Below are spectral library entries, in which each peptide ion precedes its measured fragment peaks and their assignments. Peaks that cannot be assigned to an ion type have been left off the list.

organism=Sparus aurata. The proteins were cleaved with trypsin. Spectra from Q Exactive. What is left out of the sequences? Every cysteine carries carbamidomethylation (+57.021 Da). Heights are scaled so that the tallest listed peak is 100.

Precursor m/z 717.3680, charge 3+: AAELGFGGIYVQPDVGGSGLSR
1) peak_mz=944.474, height=100, label=y10
2) peak_mz=633.328, height=59, label=y7
3) peak_mz=732.396, height=39, label=y8
4) peak_mz=213.086, height=31, label=int. PD
5) peak_mz=272.122, height=20, label=b3
6) peak_mz=175.118, height=19, label=y1
7) peak_mz=847.423, height=17, label=y9
8) peak_mz=228.133, height=16, label=int. VQ
9) peak_mz=472.740, height=14, label=y10++
10) peak_mz=201.122, height=13, label=int. LS
11) peak_mz=816.422, height=13, label=b9
12) peak_mz=979.481, height=11, label=b10
13) peak_mz=1072.530, height=11, label=y11
14) peak_mz=576.308, height=11, label=y6
15) peak_mz=527.765, height=10, label=y11-H2O++
16) peak_mz=185.091, height=10, label=int. PD-CO
17) peak_mz=703.335, height=10, label=b8
18) peak_mz=1055.509, height=9, label=y11-NH3
19) peak_mz=215.102, height=8, label=int. DV
How sure: high

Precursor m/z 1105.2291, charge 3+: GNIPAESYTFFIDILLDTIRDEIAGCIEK
1) peak_mz=1367.190, height=100, label=y23++ iso1
2) peak_mz=1515.253, height=89, label=y26++
3) peak_mz=298.138, height=77, label=int. PAE
4) peak_mz=1431.707, height=59, label=y24++ iso1
5) peak_mz=1010.838, height=58, label=y26+++ iso1
6) peak_mz=1241.641, height=57, label=y21++
7) peak_mz=1467.227, height=54, label=y25++ iso1
8) peak_mz=1191.116, height=54, label=y20++
9) peak_mz=1366.690, height=42, label=y23++
10) peak_mz=1117.584, height=39, label=y19++
11) peak_mz=606.287, height=32, label=y5
12) peak_mz=1044.050, height=30, label=y18++
13) peak_mz=1323.173, height=29, label=y22++
14) peak_mz=257.159, height=29, label=a3
15) peak_mz=385.169, height=29, label=int. PAES
16) peak_mz=1431.205, height=27, label=y24++
17) peak_mz=1746.897, height=26, label=y15 iso1
18) peak_mz=285.154, height=25, label=b3
19) peak_mz=1405.715, height=24, label=y12 iso1
20) peak_mz=1519.727, height=24, label=y13
21) peak_mz=677.324, height=24, label=y6
22) peak_mz=1466.734, height=24, label=y25++
23) peak_mz=1404.708, height=23, label=y12
24) peak_mz=929.998, height=23, label=y16++
25) peak_mz=987.509, height=22, label=y17++
26) peak_mz=1745.900, height=21, label=y15
27) peak_mz=1010.503, height=21, label=y26+++
28) peak_mz=1632.820, height=20, label=y14
29) peak_mz=276.153, height=20, label=y2
30) peak_mz=1974.023, height=19, label=y17
How sure: high

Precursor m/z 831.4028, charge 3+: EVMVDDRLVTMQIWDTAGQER
1) peak_mz=962.431, height=100, label=y8
2) peak_mz=201.123, height=65, label=a2
3) peak_mz=661.325, height=59, label=y6
4) peak_mz=776.352, height=59, label=y7
5) peak_mz=175.119, height=35, label=y1
6) peak_mz=229.118, height=35, label=b2
7) peak_mz=1075.515, height=28, label=y9
8) peak_mz=1417.676, height=26, label=b12
9) peak_mz=489.241, height=25, label=y4
10) peak_mz=1132.541, height=22, label=y19++
11) peak_mz=1058.528, height=19, label=b9 iso1
12) peak_mz=560.275, height=18, label=y5
13) peak_mz=1057.530, height=18, label=b9
14) peak_mz=636.308, height=15, label=b11-H2O++
15) peak_mz=1158.585, height=14, label=b10
16) peak_mz=1140.567, height=13, label=b10-H2O
17) peak_mz=1530.756, height=12, label=b13
18) peak_mz=1017.491, height=11, label=y17++
19) peak_mz=1203.575, height=11, label=y10
How sure: high

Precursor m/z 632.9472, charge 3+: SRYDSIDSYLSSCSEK
1) peak_mz=136.075, height=100, label=immonium Y
2) peak_mz=697.277, height=66, label=y6
3) peak_mz=810.355, height=32, label=y7
4) peak_mz=837.369, height=30, label=b7
5) peak_mz=924.399, height=29, label=b8
6) peak_mz=906.390, height=26, label=b8-H2O
7) peak_mz=722.343, height=23, label=b6
8) peak_mz=147.112, height=20, label=y1
9) peak_mz=609.259, height=19, label=b5
10) peak_mz=1087.463, height=16, label=b9
11) peak_mz=610.247, height=16, label=y5
12) peak_mz=249.158, height=15, label=int. YL-CO
13) peak_mz=201.122, height=14, label=int. SI
14) peak_mz=1060.462, height=13, label=y9
15) peak_mz=1059.466, height=11, label=a9
16) peak_mz=363.185, height=10, label=y3
17) peak_mz=522.228, height=10, label=b4
18) peak_mz=277.153, height=9, label=int. YL
19) peak_mz=523.214, height=9, label=y4
How sure: high

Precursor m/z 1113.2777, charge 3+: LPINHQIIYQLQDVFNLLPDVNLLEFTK
1) peak_mz=1175.623, height=100, label=y10
2) peak_mz=1288.707, height=29, label=y11
3) peak_mz=788.922, height=24, label=b13++
4) peak_mz=816.467, height=23, label=b7
5) peak_mz=929.551, height=23, label=b8
6) peak_mz=1220.672, height=16, label=b10
7) peak_mz=703.384, height=14, label=b6
8) peak_mz=610.839, height=12, label=b10++
9) peak_mz=292.127, height=12, label=int. YQ
10) peak_mz=1025.553, height=12, label=b17++
11) peak_mz=1092.616, height=11, label=b9
12) peak_mz=969.513, height=11, label=b16++ iso1
13) peak_mz=1333.758, height=10, label=b11
14) peak_mz=1662.898, height=9, label=y14
15) peak_mz=539.279, height=9, label=int. PDVNL
16) peak_mz=963.547, height=8, label=y8
17) peak_mz=524.269, height=8, label=y4
18) peak_mz=357.174, height=8, label=int. LQD
19) peak_mz=262.117, height=8, label=int. FN
20) peak_mz=969.010, height=8, label=b16++
21) peak_mz=375.200, height=7, label=int. FNL
22) peak_mz=1515.833, height=7, label=y13
23) peak_mz=1402.791, height=7, label=y12 iso1
24) peak_mz=864.477, height=6, label=y7
25) peak_mz=426.196, height=6, label=int. PDVN
26) peak_mz=637.352, height=6, label=y5
27) peak_mz=405.211, height=5, label=int. IYQ
28) peak_mz=1401.788, height=5, label=y12
29) peak_mz=667.380, height=5, label=b11++
30) peak_mz=838.456, height=5, label=b14++
31) peak_mz=590.301, height=5, label=int. PINHQ
32) peak_mz=1461.813, height=5, label=b12
33) peak_mz=341.217, height=5, label=int. NLL
34) peak_mz=244.091, height=5, label=int. QD
35) peak_mz=652.361, height=5, label=int. PDVNLL
How sure: high